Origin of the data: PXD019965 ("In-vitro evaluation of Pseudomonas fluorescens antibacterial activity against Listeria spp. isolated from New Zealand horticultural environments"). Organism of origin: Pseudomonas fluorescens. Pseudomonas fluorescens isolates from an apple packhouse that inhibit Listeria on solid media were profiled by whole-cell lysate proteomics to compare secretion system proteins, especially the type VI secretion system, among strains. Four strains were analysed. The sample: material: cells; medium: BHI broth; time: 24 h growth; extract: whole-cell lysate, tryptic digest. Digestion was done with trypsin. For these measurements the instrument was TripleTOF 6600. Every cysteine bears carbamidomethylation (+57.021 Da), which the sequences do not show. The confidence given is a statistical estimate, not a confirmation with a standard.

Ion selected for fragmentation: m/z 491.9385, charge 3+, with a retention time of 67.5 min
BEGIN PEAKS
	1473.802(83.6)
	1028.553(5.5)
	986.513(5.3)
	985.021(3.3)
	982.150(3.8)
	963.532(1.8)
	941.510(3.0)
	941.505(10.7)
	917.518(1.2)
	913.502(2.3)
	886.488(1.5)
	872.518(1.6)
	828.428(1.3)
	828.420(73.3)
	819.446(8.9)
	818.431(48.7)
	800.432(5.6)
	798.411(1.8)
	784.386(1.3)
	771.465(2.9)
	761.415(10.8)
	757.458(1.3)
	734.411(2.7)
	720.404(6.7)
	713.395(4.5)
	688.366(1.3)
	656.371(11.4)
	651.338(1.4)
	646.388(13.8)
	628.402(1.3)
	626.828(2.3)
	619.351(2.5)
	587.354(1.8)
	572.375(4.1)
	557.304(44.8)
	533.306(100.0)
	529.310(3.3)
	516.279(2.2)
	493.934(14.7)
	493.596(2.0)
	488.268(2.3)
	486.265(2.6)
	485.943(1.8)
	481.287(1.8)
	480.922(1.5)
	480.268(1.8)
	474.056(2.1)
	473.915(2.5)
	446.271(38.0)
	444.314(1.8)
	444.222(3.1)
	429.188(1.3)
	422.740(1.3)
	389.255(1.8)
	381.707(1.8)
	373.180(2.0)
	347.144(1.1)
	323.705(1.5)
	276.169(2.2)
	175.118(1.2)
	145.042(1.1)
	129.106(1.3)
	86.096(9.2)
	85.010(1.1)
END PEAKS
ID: TRDAIVGDLSGLTR (99%)
Modified residues: none
Molecular formula: C61H108N20O22
Calculated mass: 1472.7947 Da
Source protein: GTPase Der (der, Q3K7C0)
Neutral mass: 1472.794 Da
Identified fragments:
BEGIN PEAKS
	1473.802(83.6) <precursor>
	1028.553(5.5) <b10>
	986.513(5.3) <?>
	985.021(3.3) <?>
	982.150(3.8) <?>
	963.532(1.8) <?>
	941.510(3.0) <?>
	941.505(10.7) <b9>
	917.518(1.2) <y9>
	913.502(2.3) <?>
	886.488(1.5) <?>
	872.518(1.6) <?>
	828.428(1.3) <?>
	828.420(73.3) <b8>
	819.446(8.9) <?>
	818.431(48.7) <y8>
	800.432(5.6) <y8-H2O>
	798.411(1.8) <?>
	784.386(1.3) <?>
	771.465(2.9) <?>
	761.415(10.8) <y7>
	757.458(1.3) <?>
	734.411(2.7) <?>
	720.404(6.7) <?>
	713.395(4.5) <b7>
	688.366(1.3) <?>
	656.371(11.4) <b6>
	651.338(1.4) <?>
	646.388(13.8) <y6>
	628.402(1.3) <?>
	626.828(2.3) <?>
	619.351(2.5) <?>
	587.354(1.8) <?>
	572.375(4.1) <?>
	557.304(44.8) <b5>
	533.306(100.0) <y5>
	529.310(3.3) <a5>
	516.279(2.2) <y5-NH3>
	493.934(14.7) <?>
	493.596(2.0) <?>
	488.268(2.3) <?>
	486.265(2.6) <precursor-NH3+++>
	485.943(1.8) <precursor-H2O+++>
	481.287(1.8) <?>
	480.922(1.5) <?>
	480.268(1.8) <?>
	474.056(2.1) <?>
	473.915(2.5) <?>
	446.271(38.0) <y4>
	444.314(1.8) <?>
	444.222(3.1) <b4>
	429.188(1.3) <?>
	422.740(1.3) <?>
	389.255(1.8) <y3>
	381.707(1.8) <?>
	373.180(2.0) <b3>
	347.144(1.1) <?>
	323.705(1.5) <?>
	276.169(2.2) <y2>
	175.118(1.2) <y1>
	145.042(1.1) <?>
	129.106(1.3) <?>
	86.096(9.2) <immonium L/I>
	85.010(1.1) <?>
END PEAKS